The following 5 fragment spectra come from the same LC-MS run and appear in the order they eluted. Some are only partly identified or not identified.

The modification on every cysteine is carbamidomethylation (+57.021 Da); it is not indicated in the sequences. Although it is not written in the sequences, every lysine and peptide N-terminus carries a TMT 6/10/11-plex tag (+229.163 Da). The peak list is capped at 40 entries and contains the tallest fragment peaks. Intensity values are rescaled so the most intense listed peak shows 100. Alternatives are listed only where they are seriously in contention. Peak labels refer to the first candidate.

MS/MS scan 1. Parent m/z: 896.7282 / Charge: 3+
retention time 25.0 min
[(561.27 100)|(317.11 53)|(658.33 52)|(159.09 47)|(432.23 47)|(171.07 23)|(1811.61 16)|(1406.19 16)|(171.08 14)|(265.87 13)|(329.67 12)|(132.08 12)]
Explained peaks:
b2: 432.23
b3: 561.27
b4: 658.33
imm W: 159.09
Plausible peptides:
1) SDEPPPSQTSAPSAAAAADDEEWE picked at isotope +1, probability 60%

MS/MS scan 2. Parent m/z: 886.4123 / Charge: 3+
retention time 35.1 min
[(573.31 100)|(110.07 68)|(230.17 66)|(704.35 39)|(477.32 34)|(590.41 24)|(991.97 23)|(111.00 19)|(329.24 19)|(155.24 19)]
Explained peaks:
y2: 477.32
y3: 590.41
b1: 329.24
b3: 573.31
b4: 704.35
imm H: 110.07
cleaved tag: 230.17
Plausible peptides:
1) VEDMPGDCGYAHNDEFITK picked at isotope +1, probability 55%
2) VEDMPGDCGYAHN[+0.9840]DEFITK, probability 35%
The extra dalton could be deamidation or an isotope peak.

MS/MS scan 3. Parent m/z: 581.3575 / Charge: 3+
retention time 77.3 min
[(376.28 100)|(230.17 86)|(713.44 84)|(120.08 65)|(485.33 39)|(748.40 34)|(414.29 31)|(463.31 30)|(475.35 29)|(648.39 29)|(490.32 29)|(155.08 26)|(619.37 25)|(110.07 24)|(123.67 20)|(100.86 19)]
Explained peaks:
y1: 376.28
y2: 463.31
y4: 648.39
b2: 414.29
b3: 485.33
b5: 713.44
int. PG: 155.08
cleaved tag: 230.17
Plausible peptides:
1) ALAIDLPGLGQSK picked at isotope +1, probability 99%
Chemical formula: C73[13C]8H139N17[15N]2O22 | Calculated monoisotopic mass: 1740.0551 Da | Bonds covered: 6 of 12

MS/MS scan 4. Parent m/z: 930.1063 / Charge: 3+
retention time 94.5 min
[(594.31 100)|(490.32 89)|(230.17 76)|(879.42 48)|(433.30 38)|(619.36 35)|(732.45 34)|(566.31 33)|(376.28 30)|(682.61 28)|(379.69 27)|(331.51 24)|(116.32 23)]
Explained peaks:
y1: 376.28
y2: 433.30
y3: 490.32
y4: 619.36
y5: 732.45
b3: 594.31
b6: 879.42
a3: 566.31
cleaved tag: 230.17
Plausible peptides:
1) NSYPGMITDTM[+15.9949]FCAGYLEGGK picked at isotope +2, probability 80%
2) NSYP[+15.9949]GMITDTMFCAGYLEGGK picked at isotope +2, probability 5%
These differ only in where the modification sits.

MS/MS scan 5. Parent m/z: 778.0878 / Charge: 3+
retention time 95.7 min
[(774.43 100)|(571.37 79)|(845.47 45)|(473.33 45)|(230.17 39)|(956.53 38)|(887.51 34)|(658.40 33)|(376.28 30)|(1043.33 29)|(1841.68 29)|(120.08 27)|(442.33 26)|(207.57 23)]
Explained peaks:
y7: 774.43
y8: 845.47
b2: 442.33
b3: 571.37
b4: 658.40
b6: 887.51
b7-H2O: 956.53
cleaved tag: 230.17
Plausible peptides:
1) VIESTQSLGNDLAGVMALQR picked at isotope +1, probability 90%
Chemical formula: C96[13C]4H172N27[15N]O33S | Calculated monoisotopic mass: 2330.2467 Da | Bonds covered: 6 of 19

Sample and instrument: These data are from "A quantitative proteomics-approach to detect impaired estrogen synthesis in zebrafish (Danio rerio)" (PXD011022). Sample origin: Danio rerio. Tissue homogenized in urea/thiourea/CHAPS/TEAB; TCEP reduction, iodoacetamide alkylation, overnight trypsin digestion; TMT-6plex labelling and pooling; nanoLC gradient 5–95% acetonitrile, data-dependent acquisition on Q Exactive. Sample conditions: material: testis; time: 21 days exposure. Cleaved with trypsin. The data come from Q Exactive.